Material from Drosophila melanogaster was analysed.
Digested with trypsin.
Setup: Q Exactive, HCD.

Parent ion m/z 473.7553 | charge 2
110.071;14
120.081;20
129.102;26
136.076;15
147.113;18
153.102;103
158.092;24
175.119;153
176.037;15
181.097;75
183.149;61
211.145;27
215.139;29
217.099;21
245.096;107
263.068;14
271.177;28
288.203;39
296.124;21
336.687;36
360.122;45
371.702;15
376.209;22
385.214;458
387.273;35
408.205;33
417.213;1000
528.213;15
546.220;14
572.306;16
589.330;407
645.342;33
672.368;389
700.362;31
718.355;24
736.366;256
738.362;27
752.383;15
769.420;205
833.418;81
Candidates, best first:
- IPM[Oxidation]DSVLR, high
Molecular formula: C40H71N11O13S | Precursor error: +0.7 ppm | Explained intensity: 87% | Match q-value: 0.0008 | Protein match: FACT complex subunit Ssrp1 (Ssrp, Q05344) | Residues: 234-241 | Organism: Drosophila melanogaster | Precursor neutral mass: 945.496 Da | Residues whose order the peaks leave open: D4-S5
Peak identities:
110.071;14 "unassigned"
120.081;20 "unassigned"
129.102;26 "unassigned"
136.076;15 "unassigned"
147.113;18 "unassigned"
153.102;103 "unassigned"
158.092;24 "y1-NH3"
175.119;153 "y1"
176.037;15 "unassigned"
181.097;75 "unassigned"
183.149;61 "a2"
211.145;27 "b2"
215.139;29 "unassigned"
217.099;21 "internal-PM[Oxidation]-CO"
245.096;107 "internal-PM[Oxidation]"
263.068;14 "internal-M[Oxidation]D"
271.177;28 "y2-NH3"
288.203;39 "y2"
296.124;21 "unassigned"
336.687;36 "unassigned"
360.122;45 "internal-PM[Oxidation]D"
371.702;15 "unassigned"
376.209;22 "unassigned"
385.214;458 "y7-CH4SO++"
387.273;35 "y3"
408.205;33 "y7-H2O++"
417.213;1000 "y7++"
528.213;15 "unassigned"
546.220;14 "internal-PM[Oxidation]DSV"
572.306;16 "y5-NH3"
589.330;407 "y5"
645.342;33 "unassigned"
672.368;389 "y6-CH4SO"
700.362;31 "unassigned"
718.355;24 "y6-H2O"
736.366;256 "y6"
738.362;27 "unassigned"
752.383;15 "unassigned"
769.420;205 "y7-CH4SO"
833.418;81 "y7"